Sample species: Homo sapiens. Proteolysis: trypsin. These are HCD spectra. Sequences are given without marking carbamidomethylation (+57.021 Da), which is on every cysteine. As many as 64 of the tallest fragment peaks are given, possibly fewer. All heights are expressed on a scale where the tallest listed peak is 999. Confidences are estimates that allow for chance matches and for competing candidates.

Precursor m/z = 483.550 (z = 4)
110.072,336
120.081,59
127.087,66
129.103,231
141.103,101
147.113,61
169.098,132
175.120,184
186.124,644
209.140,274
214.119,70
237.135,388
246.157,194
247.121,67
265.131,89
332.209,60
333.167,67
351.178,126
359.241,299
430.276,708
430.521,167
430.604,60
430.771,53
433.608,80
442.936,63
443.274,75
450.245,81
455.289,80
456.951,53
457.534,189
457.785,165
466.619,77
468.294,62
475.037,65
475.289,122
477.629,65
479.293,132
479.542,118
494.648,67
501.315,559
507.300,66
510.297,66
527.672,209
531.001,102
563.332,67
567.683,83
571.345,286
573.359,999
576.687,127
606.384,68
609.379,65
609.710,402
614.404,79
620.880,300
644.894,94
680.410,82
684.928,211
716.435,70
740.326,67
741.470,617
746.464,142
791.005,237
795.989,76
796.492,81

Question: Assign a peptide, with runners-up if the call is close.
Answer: NVHVLKVKRNELAALAR (confidence 0.99)

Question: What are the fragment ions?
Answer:
175.120	y1
246.157	y2
359.241	y3
430.276	y4
501.315	y5
614.404	y6
507.300	y9^2
571.345	y10^2
620.880	y11^2
684.928	y12^2
456.951	y12^3
741.470	y13^2
494.648	y13^3
791.005	y14^2
527.672	y14^3
573.359	y15^3
606.384	y16^3
214.119	b2
351.178	b3
450.245	b4
563.332	b5
477.629	b12^3
333.167	b3-18
186.124	a2
479.293	precursor-17^4
209.140	int(VH-28)
237.135	int(VH)
110.072	imm. H
479.542	precursor-17^4 iso1

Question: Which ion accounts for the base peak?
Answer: The annotation at m/z 573.359 is y15^3, which stands for the last 15 residues (HVLKVKRNELAALAR), charge 3+.

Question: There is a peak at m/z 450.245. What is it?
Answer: m/z 450.245 is labelled b4, which refers to the first 4 residues (NVHV), charge 1+.